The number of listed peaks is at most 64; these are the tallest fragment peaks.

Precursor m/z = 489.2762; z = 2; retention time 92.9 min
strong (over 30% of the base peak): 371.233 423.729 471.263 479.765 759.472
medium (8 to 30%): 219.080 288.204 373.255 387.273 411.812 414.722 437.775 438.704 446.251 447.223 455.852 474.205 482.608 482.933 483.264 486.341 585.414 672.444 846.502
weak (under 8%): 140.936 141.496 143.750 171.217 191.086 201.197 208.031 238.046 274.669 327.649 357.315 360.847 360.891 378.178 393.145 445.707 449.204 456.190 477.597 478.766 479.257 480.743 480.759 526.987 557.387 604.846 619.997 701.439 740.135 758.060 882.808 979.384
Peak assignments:
y2	288.204
y3	387.273
y4	486.341
y5	585.414
y6	672.444
y7	759.472
y8	846.502
b2	219.080
b4	393.145
b8 2+	423.729
y7-H2O 2+	371.233
b5-H2O	474.205
b8-H2O 2+	414.722
a2	191.086
precursor-NH3 2+	480.759
Assignment: MSSSVVVRL - confident, 99%
Modified residues: none
Molecular formula: C41H76N12O13S
Theoretical neutral mass: 976.5376 Da
Intensity explained: 38%
From protein: Bridge-like lipid transfer protein family member 3B (BLTP3B, A0JNW5)

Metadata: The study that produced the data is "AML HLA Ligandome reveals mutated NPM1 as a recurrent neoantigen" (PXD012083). The sample comes from Homo sapiens. Experimental condition: material: peripheral blood mononuclear cells; clinical group: acute myeloid leukemia; extract: HLA-bound peptides (immunoprecipitation). Protease treatment was omitted before the peptides were measured. These are CID spectra.